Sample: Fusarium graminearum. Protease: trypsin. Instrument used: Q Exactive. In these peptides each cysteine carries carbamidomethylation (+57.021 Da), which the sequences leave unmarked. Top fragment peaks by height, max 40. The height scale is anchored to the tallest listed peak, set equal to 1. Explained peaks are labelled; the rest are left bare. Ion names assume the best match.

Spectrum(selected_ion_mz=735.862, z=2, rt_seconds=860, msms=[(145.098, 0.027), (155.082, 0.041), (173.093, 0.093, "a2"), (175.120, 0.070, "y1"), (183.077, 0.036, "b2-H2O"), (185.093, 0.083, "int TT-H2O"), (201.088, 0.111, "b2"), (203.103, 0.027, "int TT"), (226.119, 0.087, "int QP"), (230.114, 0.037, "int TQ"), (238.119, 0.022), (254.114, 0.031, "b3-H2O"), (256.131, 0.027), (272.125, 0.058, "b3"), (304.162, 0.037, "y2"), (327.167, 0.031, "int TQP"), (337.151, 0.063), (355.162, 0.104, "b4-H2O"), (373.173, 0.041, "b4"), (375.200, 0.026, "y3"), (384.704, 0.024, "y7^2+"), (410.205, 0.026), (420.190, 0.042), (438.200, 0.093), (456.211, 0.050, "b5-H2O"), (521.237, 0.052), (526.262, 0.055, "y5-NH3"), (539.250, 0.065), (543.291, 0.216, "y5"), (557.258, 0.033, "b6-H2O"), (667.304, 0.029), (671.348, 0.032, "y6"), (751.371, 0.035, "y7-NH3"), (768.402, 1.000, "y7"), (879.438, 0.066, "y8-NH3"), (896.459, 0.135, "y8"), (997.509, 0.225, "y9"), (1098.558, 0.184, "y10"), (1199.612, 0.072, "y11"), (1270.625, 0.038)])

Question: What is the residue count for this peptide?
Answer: 14 residues long.

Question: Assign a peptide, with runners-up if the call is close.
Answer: {"EAATTTQPQPAAER": 0.99}

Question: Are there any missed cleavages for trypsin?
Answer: The peptide contains none.

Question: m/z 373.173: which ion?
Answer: m/z 373.173 = b4; the first 4 residues (EAAT), charge 1+.